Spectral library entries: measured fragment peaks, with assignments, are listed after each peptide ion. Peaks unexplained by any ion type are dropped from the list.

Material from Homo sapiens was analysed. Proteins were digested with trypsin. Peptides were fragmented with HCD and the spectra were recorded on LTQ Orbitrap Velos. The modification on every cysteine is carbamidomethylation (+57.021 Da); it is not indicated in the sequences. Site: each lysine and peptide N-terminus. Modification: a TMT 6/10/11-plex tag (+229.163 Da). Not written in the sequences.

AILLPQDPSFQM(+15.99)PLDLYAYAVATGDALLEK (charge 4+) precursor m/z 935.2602
120.081 14 imm F
136.076 46 imm Y
157.097 4 int(PS-CO)
167.082 4 int(PS-H2O)
183.149 6 int(LP-CO)
185.092 5 int(PS)
207.113 6 int(SF-CO)
211.144 4 int(LP)
226.119 7 int(PQ)
230.170 25 intact tag
235.108 11 int(SF)
244.093 6 int(QD)
273.213 3 a1
274.103 5 int(TGD)
276.101 4 int(QM(+15.99))
276.134 4 int(FQ)
301.207 15 b1
306.145 5 int(AYA)
326.171 34 int(PLD)
341.146 32 int(PQD)
345.140 5 int(ATGD)
376.276 31 y1
386.296 6 a2
414.291 36 b2
439.255 9 int(PLDL)
460.219 10 int(PSFQ)
463.219 3 int(DLYA)
473.206 4 int(M(+15.99)PLD)
487.307 3 y2-H2O
499.380 4 a3
505.318 37 y2
527.375 71 b3
602.319 4 int(PLDLY)
607.254 4 int(PSFQM(+15.99))
612.464 4 a4
618.403 34 y3
640.460 100 b4
673.355 4 int(PLDLYA)
731.487 13 y4
802.523 10 y5
865.571 9 b6
917.549 5 y6
974.571 11 y7
980.597 32 b7
1075.618 8 y8
1146.656 8 y9
Assignment confidence: 0.85
Other possibilities: AILLPQDP(+15.99)SFQMPLDLYAYAVATGDALLEK (0.05); AILLPQDPSFQMP(+15.99)LDLYAYAVATGDALLEK (0.05)

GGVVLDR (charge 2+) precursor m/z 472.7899
112.087 12 imm R-NH3
158.092 31 y1-NH3
175.119 93 y1
230.170 45 intact tag
316.218 10 a2
328.186 7 int(VLD)
344.213 61 b2
386.203 5 y3-NH3
403.230 8 y3
415.286 35 a3
443.281 100 b3
485.272 4 y4-NH3
502.298 10 y4
514.354 9 a4
542.350 53 b4
601.366 11 y5
Assignment confidence: 0.90

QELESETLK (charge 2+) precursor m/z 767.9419
101.071 6 imm Q
102.055 4 imm E
230.170 100 intact tag
330.234 8 a1
358.229 15 b1
376.276 25 y1
459.276 5 a2
487.271 21 b2
489.359 9 y2
590.408 6 y3
600.355 7 b3
701.403 3 a4
719.449 4 y4
729.398 8 b4
806.482 6 y5
816.432 3 b5
917.478 3 a6
945.472 5 b6
1046.521 3 b7
Assignment confidence: 0.99

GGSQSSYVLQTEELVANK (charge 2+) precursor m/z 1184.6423
101.071 3 imm Q
136.076 10 imm Y
213.087 3 int(TE-H2O)
230.170 100 intact tag
231.097 4 int(TE)
242.150 4 int(LQ)
259.092 3 int(EE)
259.196 3 a1
287.192 10 b1
316.218 4 a2
342.131 3 int(TEE-H2O)
344.213 7 b2
360.140 8 int(TEE)
376.276 27 y1
403.250 10 a3
431.245 19 b3
473.224 3 int(TEEL)
473.293 4 y2-NH3
488.199 4 int(QTEE)
490.319 27 y2
531.309 19 a4
559.304 25 b4
561.356 35 y3
618.341 11 a5
646.336 19 b5
660.425 11 y4
705.373 15 a6
715.357 12 b6-H2O
733.368 48 b6
773.508 9 y5
868.436 33 a7
878.420 9 b7-H2O
896.431 55 b7
902.550 4 y6
967.504 10 a8
995.499 48 b8
1108.583 22 b9
1132.642 5 y8
1208.646 5 a10
1236.641 13 b10
1260.697 3 y9
1337.687 4 b11
1466.731 5 b12
1595.774 7 b13
Assignment confidence: 0.99